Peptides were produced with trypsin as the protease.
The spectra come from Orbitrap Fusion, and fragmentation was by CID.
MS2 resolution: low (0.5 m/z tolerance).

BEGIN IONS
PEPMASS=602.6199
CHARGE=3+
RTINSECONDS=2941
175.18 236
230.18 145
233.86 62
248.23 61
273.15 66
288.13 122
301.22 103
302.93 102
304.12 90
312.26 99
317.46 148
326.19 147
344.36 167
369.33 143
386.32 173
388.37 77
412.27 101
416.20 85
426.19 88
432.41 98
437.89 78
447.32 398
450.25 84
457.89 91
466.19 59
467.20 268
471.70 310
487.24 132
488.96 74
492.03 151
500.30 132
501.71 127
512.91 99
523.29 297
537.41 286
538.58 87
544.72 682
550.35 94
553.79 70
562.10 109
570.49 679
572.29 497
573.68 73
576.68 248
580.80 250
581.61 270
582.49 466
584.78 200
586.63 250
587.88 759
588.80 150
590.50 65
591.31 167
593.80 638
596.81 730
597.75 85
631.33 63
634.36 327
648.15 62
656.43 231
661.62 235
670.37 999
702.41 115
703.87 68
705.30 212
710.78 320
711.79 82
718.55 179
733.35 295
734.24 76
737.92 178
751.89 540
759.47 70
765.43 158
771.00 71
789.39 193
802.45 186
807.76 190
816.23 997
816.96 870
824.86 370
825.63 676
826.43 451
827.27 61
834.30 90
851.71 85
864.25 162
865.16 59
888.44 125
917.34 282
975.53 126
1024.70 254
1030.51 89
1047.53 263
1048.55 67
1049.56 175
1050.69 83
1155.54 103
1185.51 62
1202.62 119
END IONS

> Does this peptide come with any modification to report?
Yes, the peptide carries a TMT 6/10/11-plex tag on the N-terminus and carbamidomethylation on C6.

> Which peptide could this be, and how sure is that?
1. [TMT6plex]-RPPAMC[Carbamidomethyl]MEHYER	99%

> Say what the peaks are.
175.18 is y1 | 326.19 is b4^2 | 386.32 is b1 | 447.32 is b9^3 | 450.25 is y3-NH3 | 466.19 is b2-NH3 | 467.20 is y3 | 471.70 is b6^2 | 512.91 is y7^2 | 537.41 is b7^2 | 544.72 is b11^3 | 596.81 is precursor-H2O^3 | 634.36 is b4-NH3 | 670.37 is b9^2 | 710.78 is y11^2 | 733.35 is y5 | 734.24 is y5 iso1 | 751.89 is b10^2 | 765.43 is b5-NH3 | 816.23 is b11^2 | 864.25 is y6 | 865.16 is y6 iso1 | 1155.54 is y8 | 1185.51 is b8-NH3 | 1202.62 is b8

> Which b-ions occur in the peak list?
b1, b4, b6, b7, b8, b9, b10 and b11.

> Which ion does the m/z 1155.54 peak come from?
That peak, m/z 1155.54, is y8: the last 8 residues (MCMEHYER), charge 1+.